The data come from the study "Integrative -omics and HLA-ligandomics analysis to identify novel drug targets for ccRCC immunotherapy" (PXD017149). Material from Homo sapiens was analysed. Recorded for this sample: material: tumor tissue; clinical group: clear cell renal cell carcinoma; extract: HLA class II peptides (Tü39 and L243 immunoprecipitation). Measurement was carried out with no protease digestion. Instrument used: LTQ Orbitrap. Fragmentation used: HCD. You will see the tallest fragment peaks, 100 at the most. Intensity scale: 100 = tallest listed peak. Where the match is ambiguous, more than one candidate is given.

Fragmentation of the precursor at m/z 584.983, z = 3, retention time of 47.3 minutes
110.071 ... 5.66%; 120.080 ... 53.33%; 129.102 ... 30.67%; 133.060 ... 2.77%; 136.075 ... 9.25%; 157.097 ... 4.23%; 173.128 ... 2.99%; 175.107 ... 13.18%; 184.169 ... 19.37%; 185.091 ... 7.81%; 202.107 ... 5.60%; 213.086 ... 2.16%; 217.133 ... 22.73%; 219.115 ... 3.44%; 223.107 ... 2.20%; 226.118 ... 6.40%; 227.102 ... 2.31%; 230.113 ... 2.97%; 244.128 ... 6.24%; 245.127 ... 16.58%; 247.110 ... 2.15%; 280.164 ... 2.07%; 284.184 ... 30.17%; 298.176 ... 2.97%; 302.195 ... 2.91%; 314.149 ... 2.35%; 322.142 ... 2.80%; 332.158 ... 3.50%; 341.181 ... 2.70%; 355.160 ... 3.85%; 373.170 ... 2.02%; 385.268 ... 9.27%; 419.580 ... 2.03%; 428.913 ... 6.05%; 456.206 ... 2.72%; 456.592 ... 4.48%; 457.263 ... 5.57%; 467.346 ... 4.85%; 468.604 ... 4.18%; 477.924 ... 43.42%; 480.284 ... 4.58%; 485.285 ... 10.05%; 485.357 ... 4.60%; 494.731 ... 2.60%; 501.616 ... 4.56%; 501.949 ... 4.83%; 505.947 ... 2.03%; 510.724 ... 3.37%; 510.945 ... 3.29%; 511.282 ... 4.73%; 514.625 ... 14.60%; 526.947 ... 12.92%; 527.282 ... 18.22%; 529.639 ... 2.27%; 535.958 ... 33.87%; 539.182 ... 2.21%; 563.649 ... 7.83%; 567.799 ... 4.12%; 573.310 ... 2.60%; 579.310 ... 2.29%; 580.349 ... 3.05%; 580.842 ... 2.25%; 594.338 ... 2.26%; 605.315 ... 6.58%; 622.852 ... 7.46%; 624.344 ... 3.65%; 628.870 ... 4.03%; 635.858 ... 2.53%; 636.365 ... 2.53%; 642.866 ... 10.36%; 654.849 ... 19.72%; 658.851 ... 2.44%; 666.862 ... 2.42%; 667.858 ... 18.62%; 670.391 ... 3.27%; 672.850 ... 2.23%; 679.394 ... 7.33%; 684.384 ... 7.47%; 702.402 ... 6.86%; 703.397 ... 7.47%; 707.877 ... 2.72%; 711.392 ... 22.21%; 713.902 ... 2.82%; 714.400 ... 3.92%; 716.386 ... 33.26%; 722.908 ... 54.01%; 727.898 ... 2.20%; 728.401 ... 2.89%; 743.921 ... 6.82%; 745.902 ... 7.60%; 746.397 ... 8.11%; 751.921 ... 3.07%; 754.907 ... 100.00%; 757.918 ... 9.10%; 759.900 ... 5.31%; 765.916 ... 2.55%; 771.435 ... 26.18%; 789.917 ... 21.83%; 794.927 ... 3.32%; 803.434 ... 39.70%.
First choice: FPSIVGRPRHQGVM(ox)VG
Est. probability: 0.99
PTMs: oxidation on M14
Formula: C77H125N25O20S
Monoisotopic mass: 1751.9253 Da
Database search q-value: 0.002
Measured neutral mass: 1751.927 Da
Ions assigned: 754.907: y14^2+ | 722.908: y14-CH4SO^2+ | 120.080: imm. F | 803.434: y15^2+ | 535.958: y15^3+ | 771.435: y15-CH4SO^2+ | 217.133: a2 | 711.392: y13^2+ | 789.917: b14^2+ | 654.849: y12^2+ | 245.127: b2 | 175.107: y2 | 746.397: y14-NH3^2+ | 563.649: p-CH4SO^3+ | 745.902: y14-H2O^2+ | 622.852: y12-CH4SO^2+ | 679.394: y13-CH4SO^2+ | 605.315: y11^2+ | 110.071: imm. H | 157.097: y2-H2O | 332.158: b3 | 298.176: internal PSI | 322.142: y3 | 666.862: b12^2+ | 314.149: b3-H2O | 579.310: p-NH3^3+ | 280.164: internal PSI-H2O